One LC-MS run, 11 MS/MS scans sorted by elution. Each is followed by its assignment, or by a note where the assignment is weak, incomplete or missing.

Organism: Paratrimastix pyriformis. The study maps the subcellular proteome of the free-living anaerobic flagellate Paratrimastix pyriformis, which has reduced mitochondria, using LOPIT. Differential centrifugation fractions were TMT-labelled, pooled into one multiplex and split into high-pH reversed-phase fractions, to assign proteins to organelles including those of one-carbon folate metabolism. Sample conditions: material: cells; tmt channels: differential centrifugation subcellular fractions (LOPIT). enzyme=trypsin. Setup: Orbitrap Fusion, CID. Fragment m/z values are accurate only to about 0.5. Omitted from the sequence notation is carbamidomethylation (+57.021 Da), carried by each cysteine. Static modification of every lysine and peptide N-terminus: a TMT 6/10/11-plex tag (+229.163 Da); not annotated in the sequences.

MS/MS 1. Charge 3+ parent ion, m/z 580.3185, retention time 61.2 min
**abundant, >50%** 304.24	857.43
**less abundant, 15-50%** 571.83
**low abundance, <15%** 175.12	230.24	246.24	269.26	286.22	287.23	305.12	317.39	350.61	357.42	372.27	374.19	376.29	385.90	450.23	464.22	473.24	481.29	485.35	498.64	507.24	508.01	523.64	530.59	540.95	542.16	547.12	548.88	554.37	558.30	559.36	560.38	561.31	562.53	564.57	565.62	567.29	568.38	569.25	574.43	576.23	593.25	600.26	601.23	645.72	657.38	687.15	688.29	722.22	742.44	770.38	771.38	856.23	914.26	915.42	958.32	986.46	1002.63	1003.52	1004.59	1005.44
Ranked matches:
#1 LAATLAAQGHSDQAR (prob. 0.90)
Peak labels:
175.12 y1+
246.24 y2+
374.19 y3+
574.43 prec-H2O+++
576.23 y5+

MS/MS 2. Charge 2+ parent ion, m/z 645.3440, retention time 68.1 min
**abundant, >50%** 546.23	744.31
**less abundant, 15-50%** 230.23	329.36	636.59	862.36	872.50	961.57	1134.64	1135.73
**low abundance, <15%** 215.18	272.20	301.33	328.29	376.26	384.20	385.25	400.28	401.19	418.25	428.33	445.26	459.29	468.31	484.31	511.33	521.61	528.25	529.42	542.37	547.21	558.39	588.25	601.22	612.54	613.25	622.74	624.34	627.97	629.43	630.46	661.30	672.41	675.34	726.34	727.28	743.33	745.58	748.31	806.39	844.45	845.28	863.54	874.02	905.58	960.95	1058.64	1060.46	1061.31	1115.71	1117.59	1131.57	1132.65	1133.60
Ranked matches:
#1 VVNSDQWGR (prob. 0.99)
Peak labels:
301.33 a1+
329.36 b1+
401.19 y3-NH3+
418.25 y3+
428.33 b2+
528.25 y4-H2O+
542.37 b3+
546.23 y4+
547.21 y4+ 13C
612.54 b4-NH3+
629.43 b4+
630.46 b4+ 13C
636.59 prec-H2O++
661.30 y5+
727.28 b5-NH3+
744.31 b5+
748.31 y6+
845.28 y7-NH3+
862.36 y7+
863.54 y7+ 13C
872.50 b6+
961.57 y8+
1058.64 b7+
1115.71 b8+

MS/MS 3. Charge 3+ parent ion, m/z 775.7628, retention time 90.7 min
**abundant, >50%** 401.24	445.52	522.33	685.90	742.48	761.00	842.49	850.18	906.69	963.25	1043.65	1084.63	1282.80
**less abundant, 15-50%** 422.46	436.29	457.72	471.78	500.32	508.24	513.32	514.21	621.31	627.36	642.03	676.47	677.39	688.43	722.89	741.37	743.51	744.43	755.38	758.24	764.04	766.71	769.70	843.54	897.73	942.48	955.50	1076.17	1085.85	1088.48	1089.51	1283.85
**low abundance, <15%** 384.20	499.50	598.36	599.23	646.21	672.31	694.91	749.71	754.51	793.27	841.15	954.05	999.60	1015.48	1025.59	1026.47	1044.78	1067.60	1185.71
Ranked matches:
#1 RTQQQATPTELTNLLPER (prob. 0.99)
Peak labels:
384.20 y3-NH3+
401.24 y3+
436.29 b5++
471.78 b6++
514.21 y4+
522.33 b7++
598.36 b3-NH3+
621.31 b9++
627.36 y5+
642.03 y11++
685.90 b10++
741.37 y6+
742.48 b11++
793.27 b12++
841.15 b13-H2O++
842.49 y7+
843.54 y7+ 13C
850.18 b13++
897.73 b14-H2O++
906.69 b14++
942.48 b6+
954.05 b15-H2O++
955.50 y8+
963.25 b15++
1025.59 b7-H2O+
1043.65 b7+
1044.78 b7+ 13C
1076.17 b17++
1084.63 y9+
1185.71 y10+
1282.80 y11+
1283.85 y11+ 13C

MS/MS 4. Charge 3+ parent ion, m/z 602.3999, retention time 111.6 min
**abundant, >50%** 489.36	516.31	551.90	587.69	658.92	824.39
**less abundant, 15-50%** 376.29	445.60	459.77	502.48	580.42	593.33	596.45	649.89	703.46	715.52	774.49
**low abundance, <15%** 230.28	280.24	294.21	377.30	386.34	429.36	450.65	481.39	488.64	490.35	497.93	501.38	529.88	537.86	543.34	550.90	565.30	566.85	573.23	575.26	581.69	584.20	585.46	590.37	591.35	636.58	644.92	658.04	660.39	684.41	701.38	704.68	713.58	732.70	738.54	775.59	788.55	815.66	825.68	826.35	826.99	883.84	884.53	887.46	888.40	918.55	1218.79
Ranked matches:
#1 KPSFIATLIK (prob. 0.99)
Peak labels:
294.21 b1++
376.29 y1+
377.30 y1+ 13C
386.34 b3++
459.77 b4++
489.36 y2+
490.35 y2+ 13C
516.31 b5++
551.90 b6++
585.46 y3-NH3+
593.33 b7-H2O++
596.45 prec-H2O+++
649.89 b8-H2O++
658.92 b8++
684.41 b2+
703.46 y4+
715.52 b9++
774.49 y5+
775.59 y5+ 13C
918.55 b4+
1218.79 y9+

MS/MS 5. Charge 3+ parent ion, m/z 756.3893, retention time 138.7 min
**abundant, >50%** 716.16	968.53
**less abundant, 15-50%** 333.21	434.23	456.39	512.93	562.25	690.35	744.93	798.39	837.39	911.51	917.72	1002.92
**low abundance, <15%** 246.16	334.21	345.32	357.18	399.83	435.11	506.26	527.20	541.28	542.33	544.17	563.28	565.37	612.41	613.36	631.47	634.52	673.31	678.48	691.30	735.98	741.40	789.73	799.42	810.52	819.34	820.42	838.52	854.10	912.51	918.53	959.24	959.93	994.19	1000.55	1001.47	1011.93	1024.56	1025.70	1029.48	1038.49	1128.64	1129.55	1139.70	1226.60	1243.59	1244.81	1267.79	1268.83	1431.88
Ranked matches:
#1 DPVAEGLLDQYFQQTSAR (prob. 0.99)
Peak labels:
246.16 y2+
333.21 y3+
345.32 b1+
399.83 b6++
434.23 y4+
435.11 y4+ 13C
456.39 b7++
512.93 b8++
541.28 b3+
542.33 b3+ 13C
562.25 y5+
563.28 y5+ 13C
612.41 b4+
634.52 b10++
673.31 y6-NH3+
690.35 y6+
691.30 y6+ 13C
716.16 b11++
741.40 b5+
789.73 b12++
798.39 b6+
799.42 b6+ 13C
837.39 y7+
838.52 y7+ 13C
911.51 b7+
912.51 b7+ 13C
917.72 b14++
1000.55 y8+
1001.47 y8+ 13C
1024.56 b8+
1038.49 b17-H2O++ or b17-NH3++
1128.64 y9+
1129.55 y9+ 13C
1139.70 b9+
1226.60 y10-NH3+
1243.59 y10+
1267.79 b10+
1268.83 b10+ 13C

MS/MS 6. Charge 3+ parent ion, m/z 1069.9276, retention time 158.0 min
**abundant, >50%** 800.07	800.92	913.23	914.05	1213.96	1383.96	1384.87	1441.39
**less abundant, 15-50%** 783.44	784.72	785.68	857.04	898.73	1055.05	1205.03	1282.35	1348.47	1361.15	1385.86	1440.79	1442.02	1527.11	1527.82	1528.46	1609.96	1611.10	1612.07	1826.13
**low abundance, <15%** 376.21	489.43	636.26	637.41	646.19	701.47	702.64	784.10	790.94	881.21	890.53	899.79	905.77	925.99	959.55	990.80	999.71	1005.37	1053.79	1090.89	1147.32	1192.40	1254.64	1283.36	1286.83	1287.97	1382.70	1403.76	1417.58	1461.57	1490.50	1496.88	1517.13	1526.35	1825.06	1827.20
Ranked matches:
#1 VSVGEAGSRPGLGSDLIPSSLTDFFLK (prob. 0.90)
Peak labels:
376.21 y1+
489.43 y2+
701.47 b5+
783.44 y4+
800.07 b15++
898.73 y5+
899.79 y5+ 13C
913.23 b17++
999.71 y6+
1005.37 b19++
1254.64 y22++
1286.83 y9+ or b24++
1383.96 y10+
1384.87 y10+ 13C
1496.88 y11+
1609.96 y12+
1825.06 b17+

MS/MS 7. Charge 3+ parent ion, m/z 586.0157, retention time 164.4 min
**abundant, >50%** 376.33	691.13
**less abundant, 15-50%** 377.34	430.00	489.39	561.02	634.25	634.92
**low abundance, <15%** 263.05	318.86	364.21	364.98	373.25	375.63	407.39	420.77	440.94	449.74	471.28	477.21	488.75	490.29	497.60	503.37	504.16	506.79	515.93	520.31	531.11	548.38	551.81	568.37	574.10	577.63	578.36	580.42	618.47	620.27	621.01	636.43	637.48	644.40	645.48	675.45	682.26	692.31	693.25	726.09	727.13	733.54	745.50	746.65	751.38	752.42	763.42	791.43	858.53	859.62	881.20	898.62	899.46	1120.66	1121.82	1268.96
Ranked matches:
#1 ETALTIFDFLK (prob. 0.99)
Peak labels:
318.86 y3++
364.21 b5-H2O++
376.33 y1+
377.34 y1+ 13C
420.77 b6-H2O++
430.00 b6++
440.94 y5-H2O++
449.74 y5++
489.39 y2+
490.29 y2+ 13C
503.37 a3+ or b7++
561.02 b8++
634.25 b9++
636.43 y3+
637.48 y3+ 13C
644.40 b4+
645.48 b4+ 13C
691.13 b10++
745.50 b5+
746.65 b5+ 13C
751.38 y4+
752.42 y4+ 13C
858.53 b6+
859.62 b6+ 13C
1120.66 b8+

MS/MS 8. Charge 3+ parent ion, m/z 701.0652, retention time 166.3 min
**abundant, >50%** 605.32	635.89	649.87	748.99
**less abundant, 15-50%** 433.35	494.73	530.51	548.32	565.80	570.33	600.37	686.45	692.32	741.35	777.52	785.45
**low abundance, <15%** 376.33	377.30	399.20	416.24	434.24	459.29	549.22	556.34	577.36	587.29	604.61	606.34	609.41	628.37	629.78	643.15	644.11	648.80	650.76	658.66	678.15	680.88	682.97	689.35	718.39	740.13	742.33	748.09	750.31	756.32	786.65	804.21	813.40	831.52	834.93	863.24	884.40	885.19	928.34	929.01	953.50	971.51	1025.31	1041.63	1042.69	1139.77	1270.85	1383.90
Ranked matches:
#1 DIGILPDWMLIGDGK (prob. 0.99)
Peak labels:
376.33 y1+
377.30 y1+ 13C
433.35 y2+
434.24 y2+ 13C
548.32 y3+
549.22 y3+ 13C
565.80 y8-H2O++
570.33 b8++
587.29 y4-H2O+
600.37 a4+
605.32 y4+
606.34 y4+ 13C
628.37 b4+
635.89 b9++
680.88 y10++
692.32 b10++
718.39 y5+
741.35 b5+
742.33 b5+ 13C
748.99 b11++
777.52 b12++
831.52 y6+
834.93 b13++
863.24 b14++
953.50 b7+

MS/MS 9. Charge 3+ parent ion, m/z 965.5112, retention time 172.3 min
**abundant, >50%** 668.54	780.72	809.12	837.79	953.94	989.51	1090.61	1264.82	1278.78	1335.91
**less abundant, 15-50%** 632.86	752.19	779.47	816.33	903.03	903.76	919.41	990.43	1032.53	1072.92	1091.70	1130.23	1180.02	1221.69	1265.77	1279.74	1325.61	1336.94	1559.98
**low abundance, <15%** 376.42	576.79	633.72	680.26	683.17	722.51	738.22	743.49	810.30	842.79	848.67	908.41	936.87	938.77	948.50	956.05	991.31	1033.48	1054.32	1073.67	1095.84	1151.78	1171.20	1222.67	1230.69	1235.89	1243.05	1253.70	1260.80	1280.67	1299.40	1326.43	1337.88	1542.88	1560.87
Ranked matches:
#1 SYTVVSIGDIAPALGMTPDEALAFAR (prob. 0.90)
Peak labels:
743.49 b13-H2O++
779.47 b5+
780.72 y15++
809.12 b14++
816.33 y16++
837.79 b15++
848.67 b6-H2O+
903.03 b16++
953.94 b17++
989.51 y9+
990.43 y9+ 13C
1073.67 y10-NH3+
1090.61 y10+
1091.70 y10+ 13C
1151.78 b9+
1221.69 y11+
1222.67 y11+ 13C
1260.80 y12-H2O+
1264.82 b10+
1265.77 b10+ 13C
1278.78 y12+
1279.74 y12+ 13C
1325.61 b24++
1335.91 b11+
1336.94 b11+ 13C
1542.88 y15-NH3+
1559.98 y15+
1560.87 y15+ 13C

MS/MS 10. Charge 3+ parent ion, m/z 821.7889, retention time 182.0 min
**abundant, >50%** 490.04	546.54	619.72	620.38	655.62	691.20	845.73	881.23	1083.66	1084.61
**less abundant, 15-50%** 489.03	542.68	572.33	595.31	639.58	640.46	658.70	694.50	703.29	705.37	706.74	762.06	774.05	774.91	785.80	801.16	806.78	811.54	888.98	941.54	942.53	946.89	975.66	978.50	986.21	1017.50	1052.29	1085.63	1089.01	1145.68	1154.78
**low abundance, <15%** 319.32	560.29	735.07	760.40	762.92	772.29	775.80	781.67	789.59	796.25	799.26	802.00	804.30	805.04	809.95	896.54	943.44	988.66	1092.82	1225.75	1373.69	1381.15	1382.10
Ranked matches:
#1 M(+15.99)AMAGSIALFAAPLVAMGQVIR (prob. 0.55)
#2 MAM(+15.99)AGSIALFAAPLVAMGQVIR (prob. 0.35)
The peaks do not settle the modification site.
Peak labels under the best match:
572.33 y5+
655.62 b11++
691.20 b12++
703.29 y6+
796.25 b14++
845.73 b15++
881.23 b16++
946.89 b17++
978.50 b8+
1083.66 y10+
1084.61 y10+ 13C
1089.01 b20++
1154.78 y11+
1225.75 y12+

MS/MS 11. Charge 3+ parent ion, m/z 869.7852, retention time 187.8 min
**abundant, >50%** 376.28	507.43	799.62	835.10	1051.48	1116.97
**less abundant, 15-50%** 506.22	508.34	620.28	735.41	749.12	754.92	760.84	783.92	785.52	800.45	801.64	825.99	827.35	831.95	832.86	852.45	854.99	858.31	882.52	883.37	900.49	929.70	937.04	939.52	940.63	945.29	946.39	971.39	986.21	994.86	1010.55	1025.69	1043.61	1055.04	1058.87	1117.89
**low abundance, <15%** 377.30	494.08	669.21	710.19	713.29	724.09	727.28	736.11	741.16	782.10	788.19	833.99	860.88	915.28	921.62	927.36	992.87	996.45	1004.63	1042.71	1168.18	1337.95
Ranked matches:
#1 LAEESWPFFNFAGFDLMK (prob. 0.99)
Peak labels:
376.28 y1+
377.30 y1+ 13C
507.43 y2+
508.34 y2+ 13C
620.28 y3+
710.19 y10++
735.41 y4+
799.62 b11++
825.99 b12-H2O++
831.95 y12++
835.10 b12++
882.52 y5+
937.04 b14++
939.52 y6+
940.63 y6+ 13C
1010.55 y7+
1051.48 b16++
1116.97 b17++